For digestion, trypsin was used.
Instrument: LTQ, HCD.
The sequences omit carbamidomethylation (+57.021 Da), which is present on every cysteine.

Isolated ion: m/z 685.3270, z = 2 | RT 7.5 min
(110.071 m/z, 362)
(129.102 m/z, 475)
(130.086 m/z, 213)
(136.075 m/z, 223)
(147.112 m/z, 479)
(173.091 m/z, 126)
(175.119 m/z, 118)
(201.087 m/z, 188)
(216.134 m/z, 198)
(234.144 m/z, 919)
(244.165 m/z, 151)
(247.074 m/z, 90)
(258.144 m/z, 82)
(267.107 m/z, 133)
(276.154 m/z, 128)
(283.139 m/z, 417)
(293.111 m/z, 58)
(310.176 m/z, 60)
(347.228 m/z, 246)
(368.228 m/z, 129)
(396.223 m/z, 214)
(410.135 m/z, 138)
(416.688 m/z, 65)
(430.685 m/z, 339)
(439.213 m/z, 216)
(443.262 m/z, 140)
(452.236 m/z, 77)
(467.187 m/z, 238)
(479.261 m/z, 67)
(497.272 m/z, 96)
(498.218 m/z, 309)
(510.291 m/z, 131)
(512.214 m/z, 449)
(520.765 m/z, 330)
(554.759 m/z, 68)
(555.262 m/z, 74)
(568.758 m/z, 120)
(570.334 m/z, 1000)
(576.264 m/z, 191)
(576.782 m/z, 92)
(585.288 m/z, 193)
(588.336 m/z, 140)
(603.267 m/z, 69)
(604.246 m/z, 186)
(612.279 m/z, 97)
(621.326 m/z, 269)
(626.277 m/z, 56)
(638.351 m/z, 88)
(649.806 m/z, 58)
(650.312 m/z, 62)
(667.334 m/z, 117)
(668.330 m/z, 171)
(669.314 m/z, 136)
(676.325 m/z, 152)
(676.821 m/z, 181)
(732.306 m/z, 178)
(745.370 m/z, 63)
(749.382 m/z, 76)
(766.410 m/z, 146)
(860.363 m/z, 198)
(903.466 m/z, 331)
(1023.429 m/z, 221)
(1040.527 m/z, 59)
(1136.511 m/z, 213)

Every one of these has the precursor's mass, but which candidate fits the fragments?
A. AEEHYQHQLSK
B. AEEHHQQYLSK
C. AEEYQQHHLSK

AEEHHQQYLSK, listed as B.

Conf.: 99%
Annotation: immonium H at 110.071 | y1-H2O at 129.102 | y1-NH3 at 130.086 | immonium Y at 136.075 | y1 at 147.112 | a2 at 173.091 | b2 at 201.087 | y2-H2O at 216.134 | y2 at 234.144 | internal-EH at 267.107 | y3 at 347.228 | b7++ at 430.685 | y7++ at 452.236 | b4 at 467.187 | y4 at 510.291 | b8++ at 512.214 | y8++ at 520.765 | b9++ at 568.758 | y9++ at 585.288 | b10-H2O++ at 603.267 | b5 at 604.246 | b10++ at 612.279 | y5-NH3 at 621.326 | y5 at 638.351 | y10++ at 649.806 | y10++ isotope at 650.312 | p-H2O++ at 676.325 | p-NH3++ at 676.821 | b6 at 732.306 | y6-NH3 at 749.382 | y6 at 766.410 | b7 at 860.363 | y7 at 903.466 | b8 at 1023.429 | y8 at 1040.527 | b9 at 1136.511